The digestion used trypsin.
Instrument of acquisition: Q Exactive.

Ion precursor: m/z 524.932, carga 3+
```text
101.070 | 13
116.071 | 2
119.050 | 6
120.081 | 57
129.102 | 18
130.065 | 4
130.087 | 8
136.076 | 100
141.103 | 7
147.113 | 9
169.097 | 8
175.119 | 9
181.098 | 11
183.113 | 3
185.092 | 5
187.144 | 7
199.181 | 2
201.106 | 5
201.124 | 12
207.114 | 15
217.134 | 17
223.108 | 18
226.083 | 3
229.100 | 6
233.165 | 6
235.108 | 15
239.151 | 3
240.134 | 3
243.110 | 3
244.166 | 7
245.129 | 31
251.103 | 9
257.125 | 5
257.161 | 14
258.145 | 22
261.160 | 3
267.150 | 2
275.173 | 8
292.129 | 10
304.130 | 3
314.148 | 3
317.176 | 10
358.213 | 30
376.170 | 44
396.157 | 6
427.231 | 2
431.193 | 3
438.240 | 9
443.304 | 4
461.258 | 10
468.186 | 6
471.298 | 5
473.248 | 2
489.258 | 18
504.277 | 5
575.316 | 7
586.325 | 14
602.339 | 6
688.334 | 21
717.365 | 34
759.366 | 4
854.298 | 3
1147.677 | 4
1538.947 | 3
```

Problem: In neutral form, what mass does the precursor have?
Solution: In daltons, 1571.774, from (m/z − 1.00728) × 3.

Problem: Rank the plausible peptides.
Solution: MPFLIDPAYSYQK
Confidence: very high, 99%

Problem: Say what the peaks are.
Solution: 136.08 = Imm-Y | 120.08 = Imm-F | 376.17 = b3 | 717.37 = b6 | 245.13 = int. PF | 358.21 = int. PFL | 258.15 = y2-NH3 | 688.33 = y5 | 489.26 = b4 | 129.10 = y1-H2O | 223.11 = int. YS-CO | 217.13 = int. PF-CO | 235.11 = int. AY | 207.11 = int. AY-CO | 257.16 = y2-H2O | 586.33 = int. PFLID | 101.07 = Imm-Q | 292.13 = int. YQ | 461.26 = a4 | 438.24 = y3 | 251.10 = int. YS | 147.11 = y1 | 275.17 = y2 | 169.10 = int. PA | 130.09 = y1-NH3 | 141.10 = int. PA-CO | 602.34 = b5 | 229.10 = b2 | 233.17 = int. FL-CO | 471.30 = int. PFLI | 201.11 = a2 | 759.37 = y6 | 261.16 = int. FL